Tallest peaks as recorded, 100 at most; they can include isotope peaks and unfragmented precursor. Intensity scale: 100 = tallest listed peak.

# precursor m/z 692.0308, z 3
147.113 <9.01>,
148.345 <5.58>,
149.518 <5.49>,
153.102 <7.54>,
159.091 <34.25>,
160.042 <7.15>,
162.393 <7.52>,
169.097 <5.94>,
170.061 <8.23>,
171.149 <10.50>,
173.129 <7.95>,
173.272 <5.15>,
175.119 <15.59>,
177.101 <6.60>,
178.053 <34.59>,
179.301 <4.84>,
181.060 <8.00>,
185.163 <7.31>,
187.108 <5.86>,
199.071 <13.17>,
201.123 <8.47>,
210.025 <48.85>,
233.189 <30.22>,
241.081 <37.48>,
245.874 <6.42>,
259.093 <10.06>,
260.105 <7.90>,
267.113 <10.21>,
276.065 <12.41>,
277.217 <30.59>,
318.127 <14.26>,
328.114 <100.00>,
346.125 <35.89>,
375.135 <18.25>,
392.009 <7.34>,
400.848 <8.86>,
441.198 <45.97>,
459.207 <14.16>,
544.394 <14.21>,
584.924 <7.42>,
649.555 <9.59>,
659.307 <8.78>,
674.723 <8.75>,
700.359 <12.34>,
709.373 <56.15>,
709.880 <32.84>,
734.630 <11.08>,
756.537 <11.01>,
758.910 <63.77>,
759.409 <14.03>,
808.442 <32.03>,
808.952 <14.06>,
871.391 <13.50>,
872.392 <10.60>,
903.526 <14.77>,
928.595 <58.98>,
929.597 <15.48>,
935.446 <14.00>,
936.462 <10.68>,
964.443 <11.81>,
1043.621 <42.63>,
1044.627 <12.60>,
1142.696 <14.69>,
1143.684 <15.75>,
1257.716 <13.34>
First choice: (ac)-SESLVVC(cam)DVDGDLVKKLR, confident
Mods: acetylation on the N-terminus and carbamidomethylation on C7
Elemental formula: C88H152N24O31S
Theoretical neutral mass: 2073.0776 Da
Mass error: -3.4 ppm
Cleavages seen: 12 of 17
From protein: Glia maturation factor (GMFB, B9EP59)
Measured neutral mass: 2073.071 Da
Order taken from the database: S1-E2, G11-D12, L13-V14, K15-L17
Annotated peaks:
175.119	y1+
544.394	y4+
756.537	y6+
928.595	y8+
1043.621	y9+
1142.696	y10+
1257.716	y11+
709.373	y12++
758.910	y13++
808.442	y14++
259.093	b2+
346.125	b3+
459.207	b4+
241.081	b2-H2O+
328.114	b3-H2O+
441.198	b4-H2O+
318.127	a3+
173.129	SL-CO internal
201.123	SL internal
260.105	VC(cam) internal
276.065	C(cam)D internal
375.135	VC(cam)D internal
709.880	y12++ isotope
759.409	y13++ isotope
929.597	y8+ isotope
1044.627	y9+ isotope

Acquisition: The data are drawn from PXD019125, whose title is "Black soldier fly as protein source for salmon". The sample is from Salmo salar. Experimental condition: material: skin mucus; time: 7 weeks of feeding. Proteins were subjected to digestion with trypsin. The peptide ions were fragmented by HCD; the mass spectrometer was Q Exactive.